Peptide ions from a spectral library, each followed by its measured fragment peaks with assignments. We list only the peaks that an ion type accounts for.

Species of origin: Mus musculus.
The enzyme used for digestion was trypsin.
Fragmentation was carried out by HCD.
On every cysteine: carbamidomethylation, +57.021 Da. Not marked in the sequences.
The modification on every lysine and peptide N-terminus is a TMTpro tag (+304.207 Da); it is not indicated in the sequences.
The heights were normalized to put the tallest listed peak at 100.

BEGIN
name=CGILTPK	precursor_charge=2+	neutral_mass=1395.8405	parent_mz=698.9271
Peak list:
305.214 8.2 intact tag
437.251 4.1 a1
451.321 13.7 y1
465.245 12.8 b1
522.267 14.4 b2
548.373 100.0 y2
607.356 14.9 a3
631.411 2.0 y3-H2O
635.351 36.3 b3
649.420 26.9 y3
689.922 6.5 p-H2O²⁺
720.439 2.1 a4
748.435 42.7 b4
762.504 20.3 y4
821.486 3.5 a5
831.471 7.0 b5-H2O
849.482 63.9 b5
875.587 3.2 y5
932.609 12.2 y6
946.538 1.9 b6
END
ID confidence: 99%

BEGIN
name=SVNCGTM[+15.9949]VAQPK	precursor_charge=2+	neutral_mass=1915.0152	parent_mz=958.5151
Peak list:
305.214 5.9 intact tag
392.247 12.0 b1
451.320 4.7 y1
463.320 4.2 a2
491.315 10.7 b2
548.373 100.0 y2
605.358 10.7 b3
658.423 5.1 y3-H2O
659.404 10.1 y3-NH3
676.432 8.4 y3
737.394 7.8 a4
747.469 12.7 y4
765.389 7.3 b4
822.410 4.9 b5
846.538 4.5 y5
895.464 2.8 a6
896.466 2.9 a6 13C
923.459 9.6 b6
926.517 4.2 p-CH4SO²⁺
950.011 4.8 p-NH3²⁺
1006.496 4.6 b7-CH4SO
1070.493 5.0 b7
1105.564 6.6 b8-CH4SO
1169.563 5.5 b8
1176.599 5.5 b9-CH4SO
1240.600 8.9 b9
1241.604 13.0 b9 13C
1304.661 10.3 b10-CH4SO
1368.660 8.9 b10
END
ID confidence: 99%

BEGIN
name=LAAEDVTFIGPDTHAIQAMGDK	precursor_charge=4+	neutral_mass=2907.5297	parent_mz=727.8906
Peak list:
120.081 100.0 immonium F
221.129 8.6 internal TF-CO
245.077 7.9 internal ED
249.124 7.8 internal TF
316.114 5.5 internal AED
418.299 10.4 b1
451.321 40.1 y1
489.336 16.5 b2
522.232 6.1 internal PDTHA
560.373 24.9 b3
566.348 23.2 y2
623.369 90.1 y3
635.315 5.3 internal PDTHAI
637.846 6.8 y9²⁺
688.371 8.5 y10²⁺
689.416 29.9 b4
754.410 28.3 y4
794.410 31.7 y12²⁺
804.443 95.2 b5
813.916 5.2 y13-H2O²⁺
822.921 78.8 y13²⁺
825.447 27.1 y5
879.463 35.6 y14²⁺
903.512 29.4 b6
921.982 10.3 b15²⁺
936.480 8.7 y6-NH3
952.997 16.9 y15²⁺
953.503 36.5 y6
978.525 11.3 b16²⁺
986.549 62.5 b7-H2O
1003.519 9.4 y16²⁺
1004.023 12.6 y16²⁺ 13C
1004.567 26.0 b7
1042.554 11.6 b17²⁺
1066.590 18.4 y7
1078.073 13.4 b18²⁺
1133.618 8.4 b8-H2O
1137.627 14.7 y8
1151.630 12.5 b8
1264.714 4.7 b9
END
ID confidence: 99%

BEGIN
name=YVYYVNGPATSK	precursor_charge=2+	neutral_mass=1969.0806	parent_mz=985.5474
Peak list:
155.082 6.6 internal GP
305.214 29.3 intact tag
440.283 23.7 a1
451.321 20.0 y1
468.278 100.0 b1
538.352 27.5 y2
567.346 60.4 b2
639.400 25.6 y3
702.412 10.0 a3
730.408 66.9 b3
807.489 44.1 y5
864.512 48.1 y6
893.472 47.0 b4
961.529 7.8 y7-NH3
977.040 14.0 p-NH3²⁺
978.554 38.9 y7
979.557 45.8 y7 13C
992.536 31.1 b5
1077.620 25.5 y8
1078.622 25.7 y8 13C
1106.584 23.7 b6
1107.583 29.1 b6 13C
1163.607 12.0 b7
1164.605 13.5 b7 13C
1240.685 9.9 y9
1403.749 10.0 y10
END
ID confidence: 99%

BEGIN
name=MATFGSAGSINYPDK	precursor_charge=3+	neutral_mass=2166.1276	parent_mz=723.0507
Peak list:
120.081 13.0 immonium F
136.076 10.7 immonium Y
145.061 2.2 internal GS
173.129 3.4 internal SI-CO
198.087 3.5 internal GSA-H2O
201.123 1.8 internal SI
216.098 2.2 internal GSA
228.134 4.6 internal IN
250.119 6.1 internal NY-CO
278.114 2.9 internal NY
305.214 3.3 intact tag
315.167 1.8 internal SIN
332.204 17.6 y3²⁺
413.736 3.3 y4²⁺
436.256 5.8 b1
451.320 23.8 y1
507.293 8.1 b2
566.347 16.6 y2
590.330 6.3 b3-H2O
608.340 19.5 b3
663.399 100.0 y3
727.415 2.0 a4
737.398 3.8 b4-H2O
755.409 14.1 b4
812.430 15.3 b5
826.464 13.4 y4
871.467 2.4 a6
881.452 12.7 b6-H2O
899.462 15.8 b6
923.480 6.4 y5-NH3
940.506 16.0 y5
952.488 5.1 b7-H2O
970.500 12.5 b7
1027.521 10.3 b8
1086.558 3.1 a9
1096.542 26.9 b9-H2O
1114.553 15.7 b9
1209.626 4.3 b10-H2O
1227.638 3.3 b10
1341.682 7.7 b11
1504.747 2.4 b12
END
ID confidence: 99%